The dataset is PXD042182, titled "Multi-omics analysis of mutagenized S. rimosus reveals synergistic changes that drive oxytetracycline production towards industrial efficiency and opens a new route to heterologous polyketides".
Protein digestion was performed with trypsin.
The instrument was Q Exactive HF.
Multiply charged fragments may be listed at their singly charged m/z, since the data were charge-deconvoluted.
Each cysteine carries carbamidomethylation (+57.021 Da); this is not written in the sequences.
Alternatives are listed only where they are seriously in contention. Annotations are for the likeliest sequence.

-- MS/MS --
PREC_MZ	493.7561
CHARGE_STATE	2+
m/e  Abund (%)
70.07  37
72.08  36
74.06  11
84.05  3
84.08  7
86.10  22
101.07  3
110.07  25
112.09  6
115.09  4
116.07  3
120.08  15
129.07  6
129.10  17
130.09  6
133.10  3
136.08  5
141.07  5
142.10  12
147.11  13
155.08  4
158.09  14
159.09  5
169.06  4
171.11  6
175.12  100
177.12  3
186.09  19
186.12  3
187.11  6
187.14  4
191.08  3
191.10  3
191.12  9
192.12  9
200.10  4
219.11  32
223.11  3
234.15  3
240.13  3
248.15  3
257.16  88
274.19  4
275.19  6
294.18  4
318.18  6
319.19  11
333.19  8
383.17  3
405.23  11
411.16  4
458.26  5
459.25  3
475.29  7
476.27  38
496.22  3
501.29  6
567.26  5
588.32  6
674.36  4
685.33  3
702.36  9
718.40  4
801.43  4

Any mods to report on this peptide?
Modifications to report: none.

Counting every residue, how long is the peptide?
The peptide has 9 residues.

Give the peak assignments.
imm. P at 70.07, imm. V at 72.08, imm. K-NH3 at 84.08, y1-H2O at 129.10, y1-NH3 at 130.09, y1 at 147.11, a2 at 158.09, imm. W at 159.09, b2-NH3 at 169.06, b2 at 186.09, a3 at 257.16, y2 at 333.19, y4 at 501.29, y5 at 588.32, y6-NH3 at 685.33, y6 at 702.36, y7 at 801.43

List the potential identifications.
ANVNSPAWK
Probability correct: 99%

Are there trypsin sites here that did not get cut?
No missed cleavages.

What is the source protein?
ABC transporter glutamine-binding protein GlnH (glnH3, A0ABY3Z228), residues 50 to 58.